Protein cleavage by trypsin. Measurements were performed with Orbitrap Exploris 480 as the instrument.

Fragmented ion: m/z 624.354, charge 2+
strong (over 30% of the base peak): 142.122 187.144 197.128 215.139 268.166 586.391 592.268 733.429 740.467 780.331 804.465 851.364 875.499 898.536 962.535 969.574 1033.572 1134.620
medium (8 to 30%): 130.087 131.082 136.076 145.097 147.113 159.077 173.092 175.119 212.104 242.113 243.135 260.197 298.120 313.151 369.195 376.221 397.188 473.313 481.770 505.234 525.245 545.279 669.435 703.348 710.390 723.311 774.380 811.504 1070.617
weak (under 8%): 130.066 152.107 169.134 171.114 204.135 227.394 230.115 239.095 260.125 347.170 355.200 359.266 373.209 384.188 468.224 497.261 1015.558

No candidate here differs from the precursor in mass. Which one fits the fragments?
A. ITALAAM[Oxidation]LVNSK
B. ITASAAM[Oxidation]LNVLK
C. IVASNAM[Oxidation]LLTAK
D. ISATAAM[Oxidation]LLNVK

ITASAAM[Oxidation]LNVLK, choice B. The b and y ions that match come to 6 for A, 14 for B, 3 for C and 8 for D.

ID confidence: 0.99
Fragment annotation: y1 = 147.113; y2 = 260.197; y3 = 359.266; y4 = 473.313; y5 = 586.391; y6 = 733.429; y7 = 804.465; y8 = 875.499; y9 = 962.535; y9 2+ = 481.770; y10 = 1033.572; y11 = 1134.620; b2 = 215.139; b4 = 373.209; y1-NH3 = 130.087; y7-CH4SO = 740.467; y8-CH4SO = 811.504; y9-CH4SO = 898.536; y10-CH4SO = 969.574; y10-H2O = 1015.558; y11-CH4SO = 1070.617; b2-H2O = 197.128; b3-H2O = 268.166; b4-H2O = 355.200; a2 = 187.144; internal-AS-CO = 131.082; internal-TA-CO = 145.097; internal-AS = 159.077; internal-TA = 173.092; internal-ASA-H2O = 212.104; internal-ASA = 230.115; internal-TAS-H2O = 242.113; internal-TAS = 260.125